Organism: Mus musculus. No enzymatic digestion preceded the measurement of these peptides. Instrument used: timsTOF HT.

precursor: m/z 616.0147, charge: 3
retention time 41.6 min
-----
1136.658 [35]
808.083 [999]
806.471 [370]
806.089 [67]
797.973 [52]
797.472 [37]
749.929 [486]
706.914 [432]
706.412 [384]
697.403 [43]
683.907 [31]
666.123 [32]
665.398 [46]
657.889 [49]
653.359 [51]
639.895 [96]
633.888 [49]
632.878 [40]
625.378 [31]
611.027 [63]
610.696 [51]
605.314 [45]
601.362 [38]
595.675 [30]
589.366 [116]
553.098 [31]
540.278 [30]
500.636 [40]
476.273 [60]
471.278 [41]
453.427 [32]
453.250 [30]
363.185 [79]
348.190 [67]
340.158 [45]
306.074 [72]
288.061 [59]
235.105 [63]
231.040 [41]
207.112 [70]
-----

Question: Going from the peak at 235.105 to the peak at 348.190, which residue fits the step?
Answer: The gap comes to 113.085. The residue that fits is leucine or isoleucine (L/I), residue mass 113.084.

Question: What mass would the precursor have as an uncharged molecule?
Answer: Mass (neutral) 1845.022 Da, computed as (m/z − 1.00728) × 3.

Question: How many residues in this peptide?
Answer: Residues: 16.

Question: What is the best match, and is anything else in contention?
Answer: SFLSPNQILKLEIKTD
Estimated probability: 0.99

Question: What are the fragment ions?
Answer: 207.11 (a2) | 235.11 (b2) | 348.19 (b3) | 363.19 (y3) | 471.28 (y8-H2O++) | 476.27 (y4) | 605.31 (y5) | 657.89 (y11++) | 697.40 (y12-H2O++) | 706.41 (y12++) | 706.91 (y12++ isotope) | 749.93 (y13++) | 797.47 (b14-H2O++) | 797.97 (b14-NH3++) | 806.47 (b14++)

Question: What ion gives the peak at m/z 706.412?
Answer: m/z 706.412 is labelled y12++, which refers to the last 12 residues (PNQILKLEIKTD), charge 2+.

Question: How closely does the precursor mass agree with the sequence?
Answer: Compared with the calculated m/z (616.0155), the error amounts to -1.3 ppm.

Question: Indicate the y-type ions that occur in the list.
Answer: y3, y4, y5, y11, y12 and y13.

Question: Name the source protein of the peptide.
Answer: ATP synthase peripheral stalk subunit OSCP, mitochondrial (Atp5po, Q9DB20), residues 163 to 178.